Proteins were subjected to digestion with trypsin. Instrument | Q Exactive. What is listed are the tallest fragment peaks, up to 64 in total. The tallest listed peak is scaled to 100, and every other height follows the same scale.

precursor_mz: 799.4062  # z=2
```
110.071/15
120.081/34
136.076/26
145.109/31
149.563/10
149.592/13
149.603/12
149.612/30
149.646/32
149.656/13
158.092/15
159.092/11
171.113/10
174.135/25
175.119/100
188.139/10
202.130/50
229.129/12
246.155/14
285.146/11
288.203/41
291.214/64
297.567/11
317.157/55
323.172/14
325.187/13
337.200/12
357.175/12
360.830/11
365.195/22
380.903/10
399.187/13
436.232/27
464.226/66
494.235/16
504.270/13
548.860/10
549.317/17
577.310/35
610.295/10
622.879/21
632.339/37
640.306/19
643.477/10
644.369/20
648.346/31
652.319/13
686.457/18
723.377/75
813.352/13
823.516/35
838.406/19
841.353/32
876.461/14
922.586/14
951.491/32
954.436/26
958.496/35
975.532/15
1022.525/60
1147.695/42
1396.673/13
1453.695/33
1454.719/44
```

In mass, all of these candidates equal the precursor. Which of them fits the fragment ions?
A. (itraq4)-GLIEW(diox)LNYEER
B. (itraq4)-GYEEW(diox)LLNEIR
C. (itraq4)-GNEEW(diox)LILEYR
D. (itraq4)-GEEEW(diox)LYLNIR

B, which is (itraq4)-GYEEW(diox)LLNEIR. Matches (b and y ions) = 3 for A, 10 for B, 3 for C and 4 for D.

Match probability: 0.90
Assignments: {"y1": 175.119, "b1": 202.130, "y2": 288.203, "y7-NH3": 958.496, "b5": 841.353, "tag ion": 145.109, "b6": 954.436, "imm Y": 136.076, "a1": 174.135, "b2": 365.195, "y5": 644.369, "b3": 494.235, "y1-NH3": 158.092, "y7": 975.532, "y10": 1396.673, "a5": 813.352, "a2": 337.200, "internal LNE": 357.175, "imm W": 159.092}